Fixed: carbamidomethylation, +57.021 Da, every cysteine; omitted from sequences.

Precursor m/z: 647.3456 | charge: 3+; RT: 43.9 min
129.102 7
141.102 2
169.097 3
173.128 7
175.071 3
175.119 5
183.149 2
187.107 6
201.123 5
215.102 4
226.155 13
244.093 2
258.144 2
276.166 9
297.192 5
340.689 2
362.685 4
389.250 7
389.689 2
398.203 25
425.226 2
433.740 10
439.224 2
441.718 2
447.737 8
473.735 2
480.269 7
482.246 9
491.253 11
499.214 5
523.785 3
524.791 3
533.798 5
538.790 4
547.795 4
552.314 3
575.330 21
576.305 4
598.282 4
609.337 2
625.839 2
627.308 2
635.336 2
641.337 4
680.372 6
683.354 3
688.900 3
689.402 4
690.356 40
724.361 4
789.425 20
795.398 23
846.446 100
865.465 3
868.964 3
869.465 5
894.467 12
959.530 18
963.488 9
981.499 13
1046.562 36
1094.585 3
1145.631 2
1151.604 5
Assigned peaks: y1 = 175.119, y2 = 276.166, y3 = 389.250, y4 = 575.330, y5 = 690.356, y6 = 789.425, y7 = 846.446, y8 = 959.530, y8++ = 480.269, y9 = 1046.562, y9++ = 523.785, y10 = 1145.631, b2 = 169.097, b3 = 297.192, b6 = 552.314, b7 = 680.372, b7++ = 340.689, b8 = 795.398, b8++ = 398.203, b9 = 894.467, b9++ = 447.737, b10 = 981.499, b10++ = 491.253, b11 = 1094.585, b11++ = 547.795, b12 = 1151.604, b12++ = 576.305, b13++ = 625.839, b14++ = 683.354, b8-NH3++ = 389.689, b9-NH3++ = 439.224, b10-H2O = 963.488, b10-H2O++ = 482.246, b11-H2O++ = 538.790, a2 = 141.102, precursor-H2O+++ = 641.337, SL-CO internal = 173.128, VS internal = 187.107, SL internal = 201.123, DV internal = 215.102, PK internal = 226.155, QD internal = 244.093, SLG internal = 258.144, PSAQD internal = 499.214, PSAQDV internal = 598.282, PKPSAQ internal = 609.337
Best match: APKPSAQDVSLGVDWLTR [confident]
Molecular formula: C86H138N24O27 | Monoisotopic mass: 1939.0163 Da | Precursor error: -0.7 ppm | Backbone bonds with an ion: 14 of 17 | Neutral mass: 1939.015 Da | Residues the ladder does not order: A1-P2, P4-A6

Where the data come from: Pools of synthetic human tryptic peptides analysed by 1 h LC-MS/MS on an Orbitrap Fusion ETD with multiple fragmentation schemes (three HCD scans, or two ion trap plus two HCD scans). Experimental condition: run type: standard. The data were collected using HCD fragmentation. These are synthetic peptides, not a digest.